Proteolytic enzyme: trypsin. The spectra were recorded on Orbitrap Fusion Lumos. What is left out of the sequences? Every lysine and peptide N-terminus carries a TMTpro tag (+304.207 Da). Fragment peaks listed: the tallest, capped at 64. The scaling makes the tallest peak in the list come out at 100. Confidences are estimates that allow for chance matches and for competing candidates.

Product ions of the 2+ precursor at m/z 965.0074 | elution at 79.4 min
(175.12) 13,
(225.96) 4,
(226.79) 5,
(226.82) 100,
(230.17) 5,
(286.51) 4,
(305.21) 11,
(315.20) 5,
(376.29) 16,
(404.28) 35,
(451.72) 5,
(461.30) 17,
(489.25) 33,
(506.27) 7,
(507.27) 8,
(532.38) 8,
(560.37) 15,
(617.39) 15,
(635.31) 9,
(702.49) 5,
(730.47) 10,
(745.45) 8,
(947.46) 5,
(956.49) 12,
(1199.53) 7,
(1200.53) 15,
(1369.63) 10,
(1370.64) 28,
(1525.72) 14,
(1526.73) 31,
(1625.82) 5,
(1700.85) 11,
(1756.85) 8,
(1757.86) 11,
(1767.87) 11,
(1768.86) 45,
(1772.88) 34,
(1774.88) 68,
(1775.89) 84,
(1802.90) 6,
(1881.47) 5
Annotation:
175.12: y1 +R
506.27: y3 +W(diox)L
635.31: y4 +E
1199.53: y9
1369.63: y11 +GL
1525.72: y13 +GV
404.28: b1 +V
461.30: b2 +G
560.37: b3 +V
617.39: b4 +G
730.47: b5 +L
489.25: y3-NH3
376.29: a1
532.38: a3
956.49: p-NH3++
305.21: intact tag
Sequence: VGVGLGTNYEEW(diox)LR 0.90
Modifications: dioxidation on W12; Precursor mass error: +2.0 ppm; Intensity explained: 31%; Backbone bonds with an ion: 8 of 13; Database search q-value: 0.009; Order not shown by the fragments: G6-E10, W12-L13